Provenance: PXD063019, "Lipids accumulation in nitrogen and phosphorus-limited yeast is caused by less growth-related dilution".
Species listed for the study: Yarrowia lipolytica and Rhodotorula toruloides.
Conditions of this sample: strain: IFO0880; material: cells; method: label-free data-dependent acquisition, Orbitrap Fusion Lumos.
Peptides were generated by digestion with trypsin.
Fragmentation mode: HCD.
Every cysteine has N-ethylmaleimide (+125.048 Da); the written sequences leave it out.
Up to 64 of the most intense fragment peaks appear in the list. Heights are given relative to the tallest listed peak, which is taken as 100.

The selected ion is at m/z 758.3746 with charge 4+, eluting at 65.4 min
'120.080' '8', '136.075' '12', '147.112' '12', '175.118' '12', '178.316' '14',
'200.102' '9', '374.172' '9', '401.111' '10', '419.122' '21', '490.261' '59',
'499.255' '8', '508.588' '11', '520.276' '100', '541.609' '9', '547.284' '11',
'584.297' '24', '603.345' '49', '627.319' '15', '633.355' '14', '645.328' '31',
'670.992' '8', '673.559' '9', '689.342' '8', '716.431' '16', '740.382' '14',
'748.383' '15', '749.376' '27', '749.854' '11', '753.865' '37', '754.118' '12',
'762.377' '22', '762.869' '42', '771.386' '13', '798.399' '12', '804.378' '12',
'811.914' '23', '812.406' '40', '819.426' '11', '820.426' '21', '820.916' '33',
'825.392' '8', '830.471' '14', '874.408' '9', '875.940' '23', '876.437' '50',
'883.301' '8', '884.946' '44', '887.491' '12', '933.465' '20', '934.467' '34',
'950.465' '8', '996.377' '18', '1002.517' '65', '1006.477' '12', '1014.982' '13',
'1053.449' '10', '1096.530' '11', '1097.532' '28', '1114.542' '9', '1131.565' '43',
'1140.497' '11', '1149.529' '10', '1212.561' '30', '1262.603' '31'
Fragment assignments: y1 175.118 | y4 490.261 | y5 603.345 | y6 716.431 | y7 830.471 | y8 887.491 | y9 1002.517 | y10 1131.565 | y11 1262.603 | b2 200.102 | b15++ 771.386 | b16++ 820.916 | b17++ 884.946 | b18++ 950.465 | b19++ 1014.982 | y10-NH3 1114.542 | b13-H2O++ 645.328 | b15-H2O++ 762.377 | b15-NH3++ 762.869 | b16-H2O++ 811.914 | b16-NH3++ 812.406 | b17-H2O++ 875.940 | b17-NH3++ 876.437 | b19-NH3++ 1006.477 | b22-NH3++ 1149.529 | precursor-H2O++++ 753.865 | precursor-NH3++++ 754.118 | imm F 120.080
Sequences that fit: {"QAVINGPHQHPGASFVQMEDGNLISLDR": "90%"}
Cleavages seen: 12 of 27
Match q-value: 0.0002
Neutral mass: 3029.469 Da
Order not shown by the fragments: Q1-A2, V3-F15, S25-D27